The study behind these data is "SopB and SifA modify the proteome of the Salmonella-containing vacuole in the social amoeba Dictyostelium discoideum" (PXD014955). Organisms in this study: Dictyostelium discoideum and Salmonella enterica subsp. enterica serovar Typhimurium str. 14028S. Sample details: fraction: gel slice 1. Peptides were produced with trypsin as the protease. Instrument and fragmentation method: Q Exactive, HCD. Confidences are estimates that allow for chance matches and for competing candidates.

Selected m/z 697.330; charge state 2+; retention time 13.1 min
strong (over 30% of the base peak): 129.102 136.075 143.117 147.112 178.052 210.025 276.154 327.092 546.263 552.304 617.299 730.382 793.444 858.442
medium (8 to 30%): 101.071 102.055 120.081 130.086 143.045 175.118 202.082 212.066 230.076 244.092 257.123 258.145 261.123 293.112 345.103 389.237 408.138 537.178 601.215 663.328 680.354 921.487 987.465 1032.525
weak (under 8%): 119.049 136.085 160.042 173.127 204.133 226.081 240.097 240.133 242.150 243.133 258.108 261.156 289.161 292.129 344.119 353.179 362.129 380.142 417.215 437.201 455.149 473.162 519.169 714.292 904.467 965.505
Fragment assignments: [(147.112, "y1 +K"), (276.154, "y2 +E"), (389.237, "y3 +I"), (552.304, "y4 +Y"), (680.354, "y5 +Q"), (793.444, "y6 +L"), (921.487, "y7 +Q"), (143.045, "b2 +[Formyl]-GG"), (230.076, "b3 +S"), (345.103, "b4 +D"), (473.162, "b5 +Q"), (601.215, "b6 +Q"), (714.292, "b7 +L"), (129.102, "y1-H2O"), (130.086, "y1-NH3"), (258.145, "y2-H2O"), (663.328, "y5-NH3"), (904.467, "y7-NH3"), (1032.525, "y8-NH3"), (617.299, "y10-H2O(2+)"), (212.066, "b3-H2O"), (327.092, "b4-H2O"), (455.149, "b5-H2O"), (202.082, "a3"), (242.150, "int QL"), (243.133, "int IE"), (244.092, "int DQ"), (257.123, "int QQ"), (292.129, "int QY"), (101.071, "imm. Q"), (102.055, "imm. E"), (136.075, "imm. Y")]
Assignment: [Formyl]-GGSDQQLQYIEK [very likely, 85%]
Modified residues: formylation on the N-terminus; Elemental formula: C59H92N16O23; Species: Dictyostelium discoideum; Measured neutral mass: 1392.645 Da; Stretches of unproven order: G1-G2